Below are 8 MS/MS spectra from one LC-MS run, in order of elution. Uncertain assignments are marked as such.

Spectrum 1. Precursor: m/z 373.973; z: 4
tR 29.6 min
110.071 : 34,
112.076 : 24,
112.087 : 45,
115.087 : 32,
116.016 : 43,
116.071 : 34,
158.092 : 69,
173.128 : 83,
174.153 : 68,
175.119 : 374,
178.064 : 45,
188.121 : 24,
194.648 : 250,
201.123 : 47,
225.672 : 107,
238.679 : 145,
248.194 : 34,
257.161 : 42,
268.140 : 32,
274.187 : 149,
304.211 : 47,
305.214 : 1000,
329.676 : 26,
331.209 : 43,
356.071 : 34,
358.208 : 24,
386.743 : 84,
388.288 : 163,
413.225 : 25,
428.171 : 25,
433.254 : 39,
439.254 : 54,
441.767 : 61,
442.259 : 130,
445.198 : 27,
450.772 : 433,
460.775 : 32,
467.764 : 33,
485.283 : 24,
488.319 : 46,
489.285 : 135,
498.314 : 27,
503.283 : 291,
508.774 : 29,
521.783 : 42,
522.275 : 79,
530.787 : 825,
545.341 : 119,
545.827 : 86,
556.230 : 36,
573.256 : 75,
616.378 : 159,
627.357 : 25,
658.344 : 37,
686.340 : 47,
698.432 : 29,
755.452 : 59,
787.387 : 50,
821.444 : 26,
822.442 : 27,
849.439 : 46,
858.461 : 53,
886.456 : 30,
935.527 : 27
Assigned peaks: y1 at 175.119 | y2 at 274.187 | y3 2+ at 188.121 | y4 at 488.319 | y5 at 545.341 | y6 at 616.378 | y7 2+ at 386.743 | y8 2+ at 450.772 | y9 2+ at 530.787 | b4 2+ at 439.254 | b6 2+ at 503.283 | y1-NH3 at 158.092 | y2-NH3 at 257.161 | y3-NH3 at 358.208 | y7-NH3 at 755.452 | y8-H2O 2+ at 441.767 | y8-NH3 2+ at 442.259 | y9-H2O 2+ at 521.783 | y9-NH3 2+ at 522.275 | internal TV-CO at 173.128 | internal TV at 201.123 | internal QRAG at 413.225 | internal C[Carbamidomethyl]QR at 445.198 | immonium R-NH3 at 112.087 | tag ion at 305.214
Matches:
1. K[TMTpro]C[Carbamidomethyl]QRAGITVR (70%)
2. [TMTpro]-KC[Carbamidomethyl]QRAGITVR (30%)
These differ only in where the modification sits.
Precursor neutral mass: 1491.863 Da

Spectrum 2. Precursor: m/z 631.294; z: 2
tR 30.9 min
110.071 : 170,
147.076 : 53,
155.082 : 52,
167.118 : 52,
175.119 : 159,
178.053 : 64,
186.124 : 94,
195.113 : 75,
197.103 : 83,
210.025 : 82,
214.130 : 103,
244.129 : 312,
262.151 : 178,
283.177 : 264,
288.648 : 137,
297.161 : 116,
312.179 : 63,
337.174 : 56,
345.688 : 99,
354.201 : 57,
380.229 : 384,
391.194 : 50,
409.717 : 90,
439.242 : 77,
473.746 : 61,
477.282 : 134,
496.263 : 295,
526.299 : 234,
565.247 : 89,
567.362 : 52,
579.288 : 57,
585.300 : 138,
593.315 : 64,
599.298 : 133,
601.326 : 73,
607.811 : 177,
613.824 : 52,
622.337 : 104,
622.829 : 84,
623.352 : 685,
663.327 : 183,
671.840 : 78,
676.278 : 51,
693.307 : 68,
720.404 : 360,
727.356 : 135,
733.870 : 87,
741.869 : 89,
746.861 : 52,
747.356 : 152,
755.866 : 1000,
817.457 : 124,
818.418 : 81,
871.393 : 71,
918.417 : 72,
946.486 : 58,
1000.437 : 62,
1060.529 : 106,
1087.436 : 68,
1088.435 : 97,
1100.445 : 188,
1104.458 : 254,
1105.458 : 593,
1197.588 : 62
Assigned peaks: y1 at 175.119 | y2 at 262.151 | y3 at 391.194 | b2 at 579.288 | b4 at 871.393 | b5 at 1000.437
Matches:
1. [TMTpro]-C[Carbamidomethyl]NYEESR (40%)
Precursor neutral mass: 1260.573 Da

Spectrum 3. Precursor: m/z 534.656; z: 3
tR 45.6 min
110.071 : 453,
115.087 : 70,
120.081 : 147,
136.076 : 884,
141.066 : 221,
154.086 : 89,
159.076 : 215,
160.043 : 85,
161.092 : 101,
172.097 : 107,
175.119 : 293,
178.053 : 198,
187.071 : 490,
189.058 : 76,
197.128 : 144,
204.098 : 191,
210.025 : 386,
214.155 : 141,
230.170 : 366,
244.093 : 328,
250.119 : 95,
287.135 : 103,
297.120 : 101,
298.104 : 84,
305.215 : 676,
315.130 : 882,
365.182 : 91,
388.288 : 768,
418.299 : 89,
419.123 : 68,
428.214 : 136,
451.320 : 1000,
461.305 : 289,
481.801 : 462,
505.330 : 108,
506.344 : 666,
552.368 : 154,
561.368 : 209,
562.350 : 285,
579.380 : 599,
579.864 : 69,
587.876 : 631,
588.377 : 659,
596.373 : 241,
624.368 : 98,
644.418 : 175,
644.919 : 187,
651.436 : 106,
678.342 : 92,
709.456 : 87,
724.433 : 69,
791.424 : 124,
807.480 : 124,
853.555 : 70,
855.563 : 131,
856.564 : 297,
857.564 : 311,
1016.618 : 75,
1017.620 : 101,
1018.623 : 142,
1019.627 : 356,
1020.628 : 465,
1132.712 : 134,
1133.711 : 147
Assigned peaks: y1 at 451.320 | y2 at 579.380 | y3 2+ at 506.344 | y4 2+ at 587.876 | y5 2+ at 644.418 | b2 at 187.071 | b3 at 315.130 | b4 at 428.214 | y2-H2O at 561.368 | y2-NH3 at 562.350 | b3-H2O at 297.120 | b3-NH3 at 298.104 | a2 at 159.076 | a3 at 287.135 | internal LYK[TMTpro] at 709.456 | internal YK[TMTpro]Q at 724.433 | immonium Y at 136.076 | tag ion at 305.215 | y4 2+ 13C at 588.377 | y5 2+ 13C at 644.919
Matches:
1. ADQLYK[TMTpro]QK[TMTpro] (99%)
Precursor neutral mass: 1600.946 Da

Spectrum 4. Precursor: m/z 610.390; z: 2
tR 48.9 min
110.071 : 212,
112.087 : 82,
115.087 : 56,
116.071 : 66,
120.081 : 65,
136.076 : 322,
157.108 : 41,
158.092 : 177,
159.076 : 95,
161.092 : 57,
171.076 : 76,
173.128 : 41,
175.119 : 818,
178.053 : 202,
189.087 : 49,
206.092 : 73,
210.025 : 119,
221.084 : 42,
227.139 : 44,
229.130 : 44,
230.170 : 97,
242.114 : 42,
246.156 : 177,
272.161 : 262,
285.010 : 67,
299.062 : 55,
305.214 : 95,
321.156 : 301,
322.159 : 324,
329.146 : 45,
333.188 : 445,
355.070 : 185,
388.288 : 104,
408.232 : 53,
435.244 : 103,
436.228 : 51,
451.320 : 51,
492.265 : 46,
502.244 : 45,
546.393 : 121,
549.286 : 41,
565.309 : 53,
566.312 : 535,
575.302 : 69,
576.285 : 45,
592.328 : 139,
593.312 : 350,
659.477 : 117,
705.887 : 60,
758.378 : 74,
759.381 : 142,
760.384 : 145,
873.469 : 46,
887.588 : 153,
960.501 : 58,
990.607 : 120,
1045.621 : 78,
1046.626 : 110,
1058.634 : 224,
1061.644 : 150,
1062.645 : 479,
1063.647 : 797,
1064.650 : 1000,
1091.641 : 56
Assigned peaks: y1 at 175.119 | y2 at 246.156 | y3 at 333.188 | b2 at 546.393 | b3 at 659.477 | b5 at 887.588 | y1-H2O at 157.108 | y1-NH3 at 158.092 | y2-NH3 at 229.130 | immonium R-NH3 at 112.087 | tag ion at 305.214
Matches:
1. K[TMTpro]LILDSAR (35%)
2. [TMTpro]-KLILDSAR (30%)
These differ only in where the modification sits.
Precursor neutral mass: 1218.765 Da

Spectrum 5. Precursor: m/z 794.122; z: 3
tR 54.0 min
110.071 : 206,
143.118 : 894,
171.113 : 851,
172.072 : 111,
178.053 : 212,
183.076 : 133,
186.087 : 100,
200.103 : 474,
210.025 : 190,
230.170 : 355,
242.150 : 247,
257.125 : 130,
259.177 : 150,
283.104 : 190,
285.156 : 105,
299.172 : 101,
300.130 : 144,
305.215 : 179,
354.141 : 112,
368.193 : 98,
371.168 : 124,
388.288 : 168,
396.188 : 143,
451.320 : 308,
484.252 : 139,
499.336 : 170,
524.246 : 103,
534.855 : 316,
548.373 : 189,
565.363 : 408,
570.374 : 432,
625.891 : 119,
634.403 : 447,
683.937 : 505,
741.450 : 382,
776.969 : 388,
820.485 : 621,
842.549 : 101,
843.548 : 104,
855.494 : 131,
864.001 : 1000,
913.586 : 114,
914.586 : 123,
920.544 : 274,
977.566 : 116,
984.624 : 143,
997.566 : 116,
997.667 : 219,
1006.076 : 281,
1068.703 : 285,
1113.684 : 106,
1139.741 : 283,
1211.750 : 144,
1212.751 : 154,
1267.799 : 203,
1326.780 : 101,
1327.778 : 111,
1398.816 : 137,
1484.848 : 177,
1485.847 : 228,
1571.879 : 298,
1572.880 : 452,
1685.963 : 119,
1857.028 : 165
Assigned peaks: y1 at 451.320 | y2 at 565.363 | y3 at 997.667 | y3 2+ at 499.336 | y4 at 1068.703 | y4 2+ at 534.855 | y5 at 1139.741 | y5 2+ at 570.374 | y6 at 1267.799 | y6 2+ at 634.403 | y7 2+ at 683.937 | y8 2+ at 741.450 | y9 2+ at 776.969 | y10 2+ at 820.485 | y11 2+ at 864.001 | y12 2+ at 920.544 | y13 2+ at 977.566 | y14 2+ at 1006.076 | b2 at 171.113 | b3 at 242.150 | y6-NH3 2+ at 625.891 | y11-NH3 2+ at 855.494 | y14-NH3 2+ at 997.566 | b6-NH3 at 524.246 | a2 at 143.118 | internal GN at 172.072 | internal QG at 186.087 | internal AQ at 200.103 | internal AQG at 257.125 | internal GNL at 285.156 | internal VAQ at 299.172 | internal QGN at 300.130 | internal AQGN at 371.168 | tag ion at 305.215
Matches:
1. AVAQGNLSSADVQAAK[TMTpro]NK[TMTpro] (99%)
Precursor neutral mass: 2379.344 Da

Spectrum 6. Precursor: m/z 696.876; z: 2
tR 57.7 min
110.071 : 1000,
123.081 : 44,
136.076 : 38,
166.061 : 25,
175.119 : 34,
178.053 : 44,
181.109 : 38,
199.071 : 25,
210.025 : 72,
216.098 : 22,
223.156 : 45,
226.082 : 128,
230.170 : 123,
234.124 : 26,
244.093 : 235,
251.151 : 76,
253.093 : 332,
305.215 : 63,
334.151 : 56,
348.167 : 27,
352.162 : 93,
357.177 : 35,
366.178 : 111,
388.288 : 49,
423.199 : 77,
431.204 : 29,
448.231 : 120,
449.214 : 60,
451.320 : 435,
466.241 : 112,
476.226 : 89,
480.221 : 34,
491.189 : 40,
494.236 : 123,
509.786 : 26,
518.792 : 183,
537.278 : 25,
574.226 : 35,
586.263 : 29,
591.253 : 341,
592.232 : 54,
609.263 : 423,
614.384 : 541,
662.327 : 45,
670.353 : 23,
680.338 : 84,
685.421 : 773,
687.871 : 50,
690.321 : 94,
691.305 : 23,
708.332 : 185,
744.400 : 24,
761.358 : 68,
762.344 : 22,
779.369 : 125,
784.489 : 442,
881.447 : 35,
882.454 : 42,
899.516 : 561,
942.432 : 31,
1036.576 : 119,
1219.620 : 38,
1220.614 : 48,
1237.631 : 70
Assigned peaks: y1 at 451.320 | y2 at 614.384 | y4 at 784.489 | y5 at 899.516 | b5 at 494.236 | b6 at 609.263 | b8 at 779.369 | b9 at 942.432 | b5-H2O at 476.226 | b6-H2O at 591.253 | b8-H2O at 761.358 | a5 at 466.241 | prec-H2O 2+ at 687.871 | internal GEAV at 357.177 | immonium H at 110.071 | immonium Y at 136.076 | tag ion at 305.215
Matches:
1. HGEAVDGLYK[TMTpro] (45%)
Precursor neutral mass: 1391.737 Da

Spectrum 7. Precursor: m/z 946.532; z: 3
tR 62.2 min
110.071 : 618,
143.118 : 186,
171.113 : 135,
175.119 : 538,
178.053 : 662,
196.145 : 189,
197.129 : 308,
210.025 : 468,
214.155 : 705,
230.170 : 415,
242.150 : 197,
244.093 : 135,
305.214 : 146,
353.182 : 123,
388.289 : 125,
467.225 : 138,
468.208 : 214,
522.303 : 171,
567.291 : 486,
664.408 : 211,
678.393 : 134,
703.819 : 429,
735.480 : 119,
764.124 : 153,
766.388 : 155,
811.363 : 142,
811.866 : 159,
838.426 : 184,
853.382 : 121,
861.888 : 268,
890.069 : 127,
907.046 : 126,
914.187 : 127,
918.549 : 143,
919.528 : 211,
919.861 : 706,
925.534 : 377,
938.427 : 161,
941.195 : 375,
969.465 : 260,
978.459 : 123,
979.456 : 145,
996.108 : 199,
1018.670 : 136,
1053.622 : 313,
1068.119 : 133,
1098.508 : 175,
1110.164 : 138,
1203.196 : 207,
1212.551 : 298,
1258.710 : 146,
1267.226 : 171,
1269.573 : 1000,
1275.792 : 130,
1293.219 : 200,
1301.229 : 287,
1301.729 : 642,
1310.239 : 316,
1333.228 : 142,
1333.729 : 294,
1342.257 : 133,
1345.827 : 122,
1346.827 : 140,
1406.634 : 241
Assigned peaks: y1 at 175.119 | y3 at 735.480 | y6 at 1018.670 | y9 at 1345.827 | b2 at 242.150 | b3-NH3 at 353.182 | b4-H2O at 467.225 | b4-NH3 at 468.208 | a2 at 214.155 | tag ion at 305.214 | y9 13C at 1346.827
Matches:
1. QIQDAIDM[Oxidation]EK[TMTpro]AQQALVQK[TMTpro]R (75%)
Precursor neutral mass: 2836.574 Da

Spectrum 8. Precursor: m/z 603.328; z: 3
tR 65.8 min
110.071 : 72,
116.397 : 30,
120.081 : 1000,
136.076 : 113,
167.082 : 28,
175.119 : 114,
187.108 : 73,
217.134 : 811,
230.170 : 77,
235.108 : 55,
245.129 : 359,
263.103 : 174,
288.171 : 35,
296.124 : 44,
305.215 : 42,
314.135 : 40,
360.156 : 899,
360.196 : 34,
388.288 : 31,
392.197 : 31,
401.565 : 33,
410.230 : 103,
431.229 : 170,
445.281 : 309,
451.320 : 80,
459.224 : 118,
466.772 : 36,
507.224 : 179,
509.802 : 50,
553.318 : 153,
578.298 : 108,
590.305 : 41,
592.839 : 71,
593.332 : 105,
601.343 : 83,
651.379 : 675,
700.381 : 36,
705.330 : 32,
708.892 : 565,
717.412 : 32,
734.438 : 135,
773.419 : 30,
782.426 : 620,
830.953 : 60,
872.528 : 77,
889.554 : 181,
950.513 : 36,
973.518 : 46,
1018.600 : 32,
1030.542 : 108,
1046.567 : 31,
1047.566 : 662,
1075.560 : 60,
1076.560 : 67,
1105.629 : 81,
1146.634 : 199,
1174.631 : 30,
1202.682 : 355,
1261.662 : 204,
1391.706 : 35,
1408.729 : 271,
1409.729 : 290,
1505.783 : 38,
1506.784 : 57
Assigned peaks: y1 at 175.119 | y3 at 360.196 | y5 at 889.554 | y5 2+ at 445.281 | y6 at 1018.600 | y6 2+ at 509.802 | y7 at 1105.629 | y7 2+ at 553.318 | y8 at 1202.682 | y9 2+ at 651.379 | y10 2+ at 708.892 | y11 2+ at 782.426 | y12 2+ at 830.953 | b2 at 245.129 | b3 at 392.197 | b4 at 507.224 | y5-NH3 at 872.528 | y8-H2O 2+ at 592.839 | y8-NH3 2+ at 593.332 | y10-NH3 2+ at 700.381 | y11-H2O 2+ at 773.419 | a2 at 217.134 | internal FD-CO at 235.108 | internal FD at 263.103 | internal PSE-H2O at 296.124 | internal PSE at 314.135 | internal PFD at 360.156 | internal PFDV at 459.224 | immonium F at 120.081 | tag ion at 305.215
Matches:
1. FPFDVPSEPK[TMTpro]NAR (99%)
Precursor neutral mass: 1806.962 Da

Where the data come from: Species listed for the study: Acyrthosiphon pisum and Mus musculus. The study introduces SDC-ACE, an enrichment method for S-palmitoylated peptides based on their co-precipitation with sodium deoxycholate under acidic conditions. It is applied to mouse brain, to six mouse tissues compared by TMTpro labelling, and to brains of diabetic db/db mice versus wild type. Sample conditions: material: tissue membrane protein fraction (pooled TMT mix of six tissues); tmt channels: kidney, heart, brain, liver, brown adipose tissue, white adipose tissue (2 replicates each), tissue mixture; extract: SDC-ACE enriched de-palmitoylated peptides; method: TMTpro labelling, high pH RP fractionation, Orbitrap Exploris 480, HCD; fraction: high pH fraction 04. Protease for the digest: trypsin. Fragmentation by HCD.